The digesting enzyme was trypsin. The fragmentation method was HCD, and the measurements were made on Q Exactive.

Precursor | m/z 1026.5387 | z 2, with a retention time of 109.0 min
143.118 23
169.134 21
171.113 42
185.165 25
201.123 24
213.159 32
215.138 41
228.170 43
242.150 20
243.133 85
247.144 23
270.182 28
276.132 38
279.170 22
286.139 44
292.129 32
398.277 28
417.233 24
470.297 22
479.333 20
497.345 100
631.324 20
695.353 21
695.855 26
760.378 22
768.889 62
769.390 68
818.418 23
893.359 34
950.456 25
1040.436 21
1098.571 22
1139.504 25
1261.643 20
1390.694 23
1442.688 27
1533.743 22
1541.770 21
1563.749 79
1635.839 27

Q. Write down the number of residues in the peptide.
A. The peptide is 19 residues long.

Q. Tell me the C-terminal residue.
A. Valine, i.e. V.

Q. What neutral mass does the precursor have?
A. Multiplying (m/z − 1.00728) by 2 gives a neutral mass of 2051.063 Da.

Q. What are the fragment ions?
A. 497.345 = b5, 243.133 = IE internal, 769.390 = b14++ iso1, 768.889 = b14++, 286.139 = y3-H2O, 228.170 = VK internal, 171.113 = b2, 215.138 = IE-CO internal, 276.132 = QF internal, 292.129 = YQ internal, 213.159 = VI internal, 270.182 = b3, 398.277 = b4, 1635.839 = b15, 695.855 = b13++ iso1, 185.165 = VI-CO internal, 417.233 = y4, 247.144 = FV internal, 818.418 = b15++, 143.118 = a2, 760.378 = b14-NH3++, 1098.571 = b11, 695.353 = b13++, 1261.643 = b12, 479.333 = b5-H2O, 631.324 = b12++

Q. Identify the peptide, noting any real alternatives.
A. AVVKVPTSNSDYQFVIEGV
Probability: 0.99

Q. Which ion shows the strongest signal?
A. The peak at m/z 497.345 belongs to b5, i.e. the first 5 residues (AVVKV), charge 1+.

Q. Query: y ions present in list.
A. y4.